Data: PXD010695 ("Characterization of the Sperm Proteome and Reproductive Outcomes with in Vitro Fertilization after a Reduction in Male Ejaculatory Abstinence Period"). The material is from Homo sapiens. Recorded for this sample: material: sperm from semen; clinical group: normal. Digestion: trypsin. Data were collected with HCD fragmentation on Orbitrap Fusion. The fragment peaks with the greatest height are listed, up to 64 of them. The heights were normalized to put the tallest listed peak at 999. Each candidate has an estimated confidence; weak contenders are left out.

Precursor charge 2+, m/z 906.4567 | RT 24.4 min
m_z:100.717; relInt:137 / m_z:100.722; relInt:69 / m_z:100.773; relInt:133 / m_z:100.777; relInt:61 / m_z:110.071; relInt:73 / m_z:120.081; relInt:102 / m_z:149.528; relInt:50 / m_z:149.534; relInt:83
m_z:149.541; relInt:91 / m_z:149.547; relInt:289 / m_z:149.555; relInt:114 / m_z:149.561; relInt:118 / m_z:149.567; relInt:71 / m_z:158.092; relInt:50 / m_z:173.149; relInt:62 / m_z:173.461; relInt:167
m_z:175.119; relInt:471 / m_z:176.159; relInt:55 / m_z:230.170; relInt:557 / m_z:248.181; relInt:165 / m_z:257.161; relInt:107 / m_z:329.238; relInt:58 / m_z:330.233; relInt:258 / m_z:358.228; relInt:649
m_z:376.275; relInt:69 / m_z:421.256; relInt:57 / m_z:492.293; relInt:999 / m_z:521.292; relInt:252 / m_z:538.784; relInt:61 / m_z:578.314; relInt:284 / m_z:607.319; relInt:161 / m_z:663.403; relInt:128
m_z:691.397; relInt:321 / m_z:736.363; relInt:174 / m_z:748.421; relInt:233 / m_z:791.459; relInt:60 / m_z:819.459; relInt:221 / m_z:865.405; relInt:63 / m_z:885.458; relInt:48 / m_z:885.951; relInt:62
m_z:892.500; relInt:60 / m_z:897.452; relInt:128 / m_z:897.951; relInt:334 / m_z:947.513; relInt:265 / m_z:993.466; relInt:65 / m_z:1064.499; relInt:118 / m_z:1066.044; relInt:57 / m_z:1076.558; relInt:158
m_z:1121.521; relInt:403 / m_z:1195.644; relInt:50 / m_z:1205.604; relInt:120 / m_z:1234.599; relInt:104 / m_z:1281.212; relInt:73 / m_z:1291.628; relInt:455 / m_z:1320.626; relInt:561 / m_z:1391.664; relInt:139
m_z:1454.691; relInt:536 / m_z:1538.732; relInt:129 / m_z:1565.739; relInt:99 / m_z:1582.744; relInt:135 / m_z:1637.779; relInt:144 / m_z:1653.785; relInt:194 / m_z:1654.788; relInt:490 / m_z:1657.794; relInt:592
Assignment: (+229.16)-QYGLGAQEEDAFVR
Match confidence: 0.99
PTMs: a TMT 6/10/11-plex tag on the N-terminus | Elemental formula: C77[13C]4H123N20[15N]O26 | Precursor error: -3.5 ppm | Cleavages seen: 13 of 13 | Protein: Peroxisomal membrane protein 11C (PEX11G, Q96HA9)
Peak identities:
imm F 120.081
y1-NH3 158.092
y1 175.119
intact tag 230.170
y2-NH3 257.161
a1 330.233
b1 358.228
y3 421.256
y4 492.293
b2 521.292
b3 578.314
y5 607.319
a4 663.403
b4 691.397
y6 736.363
b5 748.421
a6 791.459
b6 819.459
y7 865.405
p-H2O^2 897.452
p-NH3^2 897.951
b7 947.513
y8 993.466
y9 1064.499
b8 1076.558
y10 1121.521
b9 1205.604
y11 1234.599
y12 1291.628
b10 1320.626
b11 1391.664
y13 1454.691
b12 1538.732